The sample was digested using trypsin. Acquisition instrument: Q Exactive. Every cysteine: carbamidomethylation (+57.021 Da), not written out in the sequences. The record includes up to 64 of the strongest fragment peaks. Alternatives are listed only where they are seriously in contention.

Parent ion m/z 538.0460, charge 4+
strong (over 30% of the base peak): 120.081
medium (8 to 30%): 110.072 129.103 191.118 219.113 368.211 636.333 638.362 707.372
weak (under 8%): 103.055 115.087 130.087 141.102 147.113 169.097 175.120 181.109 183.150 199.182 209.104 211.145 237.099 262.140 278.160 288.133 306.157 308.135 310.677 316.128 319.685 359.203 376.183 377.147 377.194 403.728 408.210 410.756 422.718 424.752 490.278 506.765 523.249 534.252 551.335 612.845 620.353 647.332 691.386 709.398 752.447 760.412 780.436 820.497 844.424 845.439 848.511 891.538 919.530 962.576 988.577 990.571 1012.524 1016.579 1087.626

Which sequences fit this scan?
FAAPSRPLSPLPAHALFNDK
ID confidence: confident, 99%

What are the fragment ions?
imm. H 110.07; imm. F 120.08; y1-H2O 129.10; y1-NH3 130.09; int. AP-CO 141.10; y1 147.11; int. AP 169.10; int. AH-CO 181.11; int. PL-CO 183.15; a2 191.12; int. AH 209.10; int. PL 211.15; b2 219.11; y2 262.14; int. PAH 306.16; y3 376.18; int. FND 377.15; int. PAHA 377.19; y7²⁺ 422.72; int. PAHAL 490.28; y9²⁺ 506.77; y4 523.25; y5 636.33; int. PSRPLS 638.36; y6 707.37; y14²⁺ 760.41; y7 844.42; y9 1012.52

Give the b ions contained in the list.
b2.

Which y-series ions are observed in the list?
y1, y2, y3, y4, y5, y6, y7, y9 and y14.

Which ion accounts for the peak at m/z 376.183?
m/z 376.183 represents y3, namely the last 3 residues (NDK), charge 1+.